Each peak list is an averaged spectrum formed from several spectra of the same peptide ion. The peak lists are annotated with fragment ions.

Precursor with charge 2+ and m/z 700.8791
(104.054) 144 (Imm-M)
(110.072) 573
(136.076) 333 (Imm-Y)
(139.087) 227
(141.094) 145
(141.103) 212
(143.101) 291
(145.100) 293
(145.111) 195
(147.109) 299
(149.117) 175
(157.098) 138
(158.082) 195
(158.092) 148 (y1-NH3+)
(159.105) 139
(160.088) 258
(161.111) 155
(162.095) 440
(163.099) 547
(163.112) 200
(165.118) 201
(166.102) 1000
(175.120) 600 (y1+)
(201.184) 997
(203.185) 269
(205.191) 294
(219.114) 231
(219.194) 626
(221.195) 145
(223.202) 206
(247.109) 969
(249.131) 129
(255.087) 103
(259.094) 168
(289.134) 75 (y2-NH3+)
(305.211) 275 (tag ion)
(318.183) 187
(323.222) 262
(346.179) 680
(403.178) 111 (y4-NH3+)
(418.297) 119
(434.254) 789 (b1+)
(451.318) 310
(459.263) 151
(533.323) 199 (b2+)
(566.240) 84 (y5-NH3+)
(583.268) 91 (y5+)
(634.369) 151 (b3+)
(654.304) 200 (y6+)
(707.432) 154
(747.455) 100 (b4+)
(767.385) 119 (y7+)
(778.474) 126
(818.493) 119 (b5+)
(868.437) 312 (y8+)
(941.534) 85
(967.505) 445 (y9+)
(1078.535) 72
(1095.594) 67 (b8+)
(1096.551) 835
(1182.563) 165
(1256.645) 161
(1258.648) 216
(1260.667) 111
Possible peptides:
1) [+304.2054]-EVTLAYGGMR (0.99)
PTMs: an iTRAQ 8-plex tag on the N-terminus
Monoisotopic mass: 1399.7436 Da
Intensity explained: 24%
Backbone bonds with an ion: 7 of 9
Source protein: Transcriptional repressor IclR (iclR, P16528)
Position in protein: 265-274
Residues whose order the peaks leave open: Y6-G8

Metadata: The analysed material came from Escherichia coli. The data were collected using HCD fragmentation.